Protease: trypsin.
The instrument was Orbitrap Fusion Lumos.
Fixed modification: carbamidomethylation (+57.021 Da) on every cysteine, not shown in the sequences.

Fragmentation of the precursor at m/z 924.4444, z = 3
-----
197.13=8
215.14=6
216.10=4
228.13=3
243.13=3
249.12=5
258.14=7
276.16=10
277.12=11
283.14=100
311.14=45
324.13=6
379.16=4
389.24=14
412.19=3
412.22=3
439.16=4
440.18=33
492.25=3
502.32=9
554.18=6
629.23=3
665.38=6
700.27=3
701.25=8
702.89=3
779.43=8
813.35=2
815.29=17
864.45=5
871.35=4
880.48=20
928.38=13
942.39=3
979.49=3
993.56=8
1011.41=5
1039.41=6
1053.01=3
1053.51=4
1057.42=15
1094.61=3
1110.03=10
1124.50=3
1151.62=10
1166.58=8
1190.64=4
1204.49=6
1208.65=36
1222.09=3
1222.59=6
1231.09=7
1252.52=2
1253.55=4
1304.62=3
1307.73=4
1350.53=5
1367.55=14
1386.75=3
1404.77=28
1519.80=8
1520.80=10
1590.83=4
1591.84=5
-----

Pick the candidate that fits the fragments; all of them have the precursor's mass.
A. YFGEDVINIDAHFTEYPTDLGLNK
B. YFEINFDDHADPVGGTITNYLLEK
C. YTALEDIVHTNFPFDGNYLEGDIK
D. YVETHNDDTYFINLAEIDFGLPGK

Best fit: B
Matched ions (b and y): 3 for A, 26 for B, 1 for C and 2 for D.

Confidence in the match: high
Assigned peaks:
* 276.16 = y_2
* 389.24 = y_3
* 502.32 = y_4
* 665.38 = y_5
* 779.43 = y_6
* 880.48 = y_7
* 993.56 = y_8
* 1094.61 = y_9
* 1151.62 = y_10
* 1208.65 = y_11
* 1307.73 = y_12
* 1404.77 = y_13
* 702.89 = y_13 2+
* 1519.80 = y_14
* 1590.83 = y_15
* 864.45 = y_16 2+
* 979.49 = y_18 2+
* 1053.01 = y_19 2+
* 1110.03 = y_20 2+
* 1166.58 = y_21 2+
* 1231.09 = y_22 2+
* 1304.62 = y_23 2+
* 311.14 = b_2
* 440.18 = b_3
* 1252.52 = b_10
* 1367.55 = b_11
* 258.14 = y_2-H2O
* 1190.64 = y_11-H2O
* 1222.09 = y_22-H2O 2+
* 1222.59 = y_22-NH3 2+
* 1350.53 = b_11-NH3
* 283.14 = a_2
* 412.19 = a_3
* 197.13 = int PV
* 215.14 = int TI
* 216.10 = int TN
* 228.13 = int IN
* 243.13 = int EI
* 249.12 = int FE-CO
* 277.12 = int FE
* 324.13 = int DHA
* 379.16 = int TNY
* 412.22 = int PVGGT
* 439.16 = int DDHA
* 492.25 = int ITNY
* 1053.51 = y_19 2+ iso1
* 1520.80 = y_14 iso1
* 1591.84 = y_15 iso1